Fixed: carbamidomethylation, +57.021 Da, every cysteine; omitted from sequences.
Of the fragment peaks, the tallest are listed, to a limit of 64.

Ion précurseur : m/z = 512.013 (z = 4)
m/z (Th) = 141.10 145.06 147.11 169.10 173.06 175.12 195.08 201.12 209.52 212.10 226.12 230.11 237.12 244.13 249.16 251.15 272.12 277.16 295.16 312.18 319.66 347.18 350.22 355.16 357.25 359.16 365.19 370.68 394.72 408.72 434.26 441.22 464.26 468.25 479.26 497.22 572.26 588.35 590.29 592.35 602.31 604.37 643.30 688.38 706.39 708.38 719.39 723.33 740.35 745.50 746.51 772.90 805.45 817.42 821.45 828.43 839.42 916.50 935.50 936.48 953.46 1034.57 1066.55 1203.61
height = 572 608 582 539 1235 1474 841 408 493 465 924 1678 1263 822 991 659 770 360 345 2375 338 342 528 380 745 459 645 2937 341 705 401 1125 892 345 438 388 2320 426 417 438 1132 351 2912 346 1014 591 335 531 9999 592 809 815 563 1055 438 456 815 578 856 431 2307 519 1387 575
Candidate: DGVTQELVHLNVPAMEHR
Posterior probability: 99%
Share of listed intensity explained: 70% | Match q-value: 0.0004 | Protein: Alpha-1-B glycoprotein (A1BG, A0A452RZ81) | Observed mass: 2044.023 Da
Fragment ions: 141.10 -> internal PA-28 | 145.06 -> a_2 | 169.10 -> internal PA | 173.06 -> b_2 | 175.12 -> y_1 | 201.12 -> internal VT | 212.10 -> internal TQ-18 | 230.11 -> internal TQ | 244.13 -> a_3 | 251.15 -> internal HL | 272.12 -> b_3 | 312.18 -> y_2 | 350.22 -> internal LVH | 355.16 -> b_4-18 | 359.16 -> internal TQE | 365.19 -> internal HLN | 370.68 -> y_6^2+ | 441.22 -> y_3 | 464.26 -> internal VHLN | 479.26 -> internal ELVH | 572.26 -> y_4 | 602.31 -> y_10^2+ | 643.30 -> y_5 | 708.38 -> y_12^2+ | 723.33 -> y_6-17 | 740.35 -> y_6 | 772.90 -> y_13^2+ | 828.43 -> y_14-17^2+ | 839.42 -> y_7 | 953.46 -> y_8 | 1066.55 -> y_9 | 1203.61 -> y_10

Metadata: Species of origin: Ursus arctos arctos. Protein digestion was performed with trypsin. Mass spectrometer: Q Exactive HF. Fragmentation method: HCD.